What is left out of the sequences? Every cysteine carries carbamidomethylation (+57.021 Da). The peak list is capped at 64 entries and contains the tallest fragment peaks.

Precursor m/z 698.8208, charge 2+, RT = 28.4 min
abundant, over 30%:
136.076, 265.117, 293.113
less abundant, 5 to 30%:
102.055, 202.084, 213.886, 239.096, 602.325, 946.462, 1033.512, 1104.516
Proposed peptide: YEASGGTEANELR, probability 90%
PTMs: none
Monoisotopic mass: 1395.6266 Da
Mass error: +0.3 ppm
Explained intensity: 90%
Bond coverage: 3 of 12
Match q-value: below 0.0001
Order not fixed by the main ion series: Y1-E2, A3-S4, G5-E8, A9-R13
Peak annotations:
m/z 102.055: imm(E)
m/z 136.076: imm(Y)
m/z 202.084: int SGG
m/z 265.117: a2
m/z 293.113: b2
m/z 602.325: y5
m/z 946.462: y9
m/z 1104.516: y11

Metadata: Derived from Microbacterium sp. LEw-1055. The sample: strain: Viu22. The digestion used trypsin. The instrument was Q Exactive HF.